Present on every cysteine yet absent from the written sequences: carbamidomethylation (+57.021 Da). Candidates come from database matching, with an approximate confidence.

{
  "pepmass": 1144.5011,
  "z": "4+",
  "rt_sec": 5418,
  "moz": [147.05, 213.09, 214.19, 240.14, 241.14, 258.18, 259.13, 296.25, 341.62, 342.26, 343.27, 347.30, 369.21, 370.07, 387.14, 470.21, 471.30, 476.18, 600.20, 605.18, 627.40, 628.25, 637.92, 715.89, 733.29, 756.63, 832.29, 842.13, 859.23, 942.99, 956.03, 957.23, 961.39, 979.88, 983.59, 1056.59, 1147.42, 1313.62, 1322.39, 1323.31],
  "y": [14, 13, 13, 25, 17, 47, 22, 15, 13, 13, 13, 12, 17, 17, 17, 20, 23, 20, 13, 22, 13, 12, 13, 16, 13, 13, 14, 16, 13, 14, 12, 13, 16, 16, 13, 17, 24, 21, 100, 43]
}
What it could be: {"VNEQETSAQEQEEETAEPSEENEDRVPEVDGEEVQEEAEK": 0.90}
Chemical formula: C183H284N50O87
Theoretical neutral mass: 4573.9336 Da
Precursor mass error: +9.1 ppm
Cleavages seen: 12 of 39
Source protein: RNA polymerase II degradation factor 1 (DEF1, P35732)
Protein positions: 289-328
Species: Saccharomyces cerevisiae
Fragment annotation: 147.05 y1; 214.19 b2; 258.18 y2-H2O; 471.30 b4; 476.18 y4; 600.20 b5; 605.18 y5; 733.29 y6; 832.29 y7; 859.23 b8; 961.39 y8; 1147.42 y10; 1322.39 y23^2

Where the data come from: Organism of origin: Saccharomyces cerevisiae. Digestion protease: trypsin. The mass spectrometer was Orbitrap Fusion Lumos. Fragment tolerance: 0.5 m/z.